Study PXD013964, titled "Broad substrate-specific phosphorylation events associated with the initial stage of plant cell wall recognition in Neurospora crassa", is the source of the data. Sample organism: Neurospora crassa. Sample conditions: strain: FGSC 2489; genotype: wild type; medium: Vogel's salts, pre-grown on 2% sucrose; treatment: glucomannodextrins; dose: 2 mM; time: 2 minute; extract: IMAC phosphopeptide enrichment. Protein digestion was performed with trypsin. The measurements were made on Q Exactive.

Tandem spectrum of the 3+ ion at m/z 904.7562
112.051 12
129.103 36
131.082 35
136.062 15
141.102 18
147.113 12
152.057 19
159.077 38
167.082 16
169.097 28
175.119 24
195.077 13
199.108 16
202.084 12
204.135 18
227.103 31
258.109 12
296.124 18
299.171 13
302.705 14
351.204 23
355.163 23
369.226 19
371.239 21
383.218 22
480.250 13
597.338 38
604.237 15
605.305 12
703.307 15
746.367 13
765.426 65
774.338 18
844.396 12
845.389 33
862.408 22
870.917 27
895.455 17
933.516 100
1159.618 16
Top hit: QEPEHVAAPEQAVS[Phospho]PEPAPAPEPVR (90%)
Calculated monoisotopic mass: 2711.2592 Da
Error: -4.6 ppm
Explained intensity: 60%
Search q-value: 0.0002
Species: Neurospora crassa
Neutral mass: 2711.247 Da
Order taken from the database: Q1-E2, E4-A8, P9-S14, P15-E16, P17-A18, P19-A20, P21-E22, P23-V24
Fragment matches:
  141.102 internal AP-CO
  169.097 internal AP
  175.119 y1+
  199.108 internal EP-CO
  227.103 internal EP
  258.109 b2+
  299.171 y5++
  355.163 b3+
  371.239 y3+
  383.218 y7++
  597.338 y5+
  604.237 b5-NH3+
  605.305 internal PEHVAA
  703.307 b6-NH3+
  765.426 y7+
  774.338 b7-NH3+
  844.396 b8-H2O+
  845.389 b8-NH3+
  862.408 b8+
  933.516 y9+
  1159.618 y11+